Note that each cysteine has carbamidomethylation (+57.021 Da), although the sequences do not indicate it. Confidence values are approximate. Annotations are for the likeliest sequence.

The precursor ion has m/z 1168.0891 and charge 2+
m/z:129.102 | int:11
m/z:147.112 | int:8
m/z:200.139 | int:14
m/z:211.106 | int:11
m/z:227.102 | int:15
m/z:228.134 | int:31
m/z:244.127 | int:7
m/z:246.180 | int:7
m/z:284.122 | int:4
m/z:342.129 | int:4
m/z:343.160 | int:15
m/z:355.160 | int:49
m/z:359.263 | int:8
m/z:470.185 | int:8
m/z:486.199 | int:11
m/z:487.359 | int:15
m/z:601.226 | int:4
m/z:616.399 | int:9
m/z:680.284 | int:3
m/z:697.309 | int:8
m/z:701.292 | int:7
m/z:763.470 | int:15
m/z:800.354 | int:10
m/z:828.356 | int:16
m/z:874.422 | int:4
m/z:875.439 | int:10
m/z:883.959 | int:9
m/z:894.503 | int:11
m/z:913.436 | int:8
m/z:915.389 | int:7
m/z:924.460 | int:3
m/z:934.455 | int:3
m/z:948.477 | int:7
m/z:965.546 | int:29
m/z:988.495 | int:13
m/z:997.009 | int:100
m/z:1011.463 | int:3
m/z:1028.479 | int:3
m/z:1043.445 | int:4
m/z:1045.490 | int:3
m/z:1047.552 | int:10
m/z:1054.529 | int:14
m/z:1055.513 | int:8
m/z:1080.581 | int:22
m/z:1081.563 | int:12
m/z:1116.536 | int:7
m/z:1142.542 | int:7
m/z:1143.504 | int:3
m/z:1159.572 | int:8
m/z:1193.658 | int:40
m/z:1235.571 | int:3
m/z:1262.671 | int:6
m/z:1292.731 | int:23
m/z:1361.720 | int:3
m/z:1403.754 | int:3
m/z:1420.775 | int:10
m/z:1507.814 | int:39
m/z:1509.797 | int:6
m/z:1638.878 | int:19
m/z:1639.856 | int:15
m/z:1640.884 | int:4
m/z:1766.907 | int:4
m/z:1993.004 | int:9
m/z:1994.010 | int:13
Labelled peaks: y1 +K at 147.112, y2 +V at 246.180, y3 +L at 359.263, y4 +K at 487.359, y5 +E at 616.399, y6 +F at 763.470, y7 +M at 894.503, y8 +A at 965.546, y9 +D at 1080.581, y10 +L at 1193.658, y11 +V at 1292.731, y12 +Q at 1420.775, y13 +S at 1507.814, y14 +M at 1638.878, y15 +Q at 1766.907, y15++ at 883.959, y16++ +E at 948.477, y17 +P at 1993.004, y17++ at 997.009, y18++ +D at 1054.529, b2 +NL at 228.134, b3 +D at 343.160, b6 +PEQ at 697.309, b7 +M at 828.356, b8 +S at 915.389, b9 +Q at 1043.445, b18++ at 1045.490, y1-H2O at 129.102, y12-NH3 at 1403.754, y15-NH3++ at 875.439, y17-NH3++ at 988.495, b2-NH3 at 211.106, b6-NH3 at 680.284, a2 at 200.139, a7 at 800.354, prec-NH3++ at 1159.572, PE internal at 227.102, DPE internal at 342.129, PEQ internal at 355.160, DPEQ internal at 470.185, PEQM internal at 486.199, PEQMSQ internal at 701.292, y17 iso1 at 1994.010
First choice: NLDPEQMSQVLDAMFEKLVK
Match probability: 99%
Lower-ranked matches: none in contention
Mass error: +1.6 ppm
Matched intensity: 85%
Backbone bonds with an ion: 18 of 19
Precursor neutral mass: 2334.164 Da

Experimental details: The biological source of the sample is Homo sapiens. The digestion used trypsin. The fragments were produced by HCD.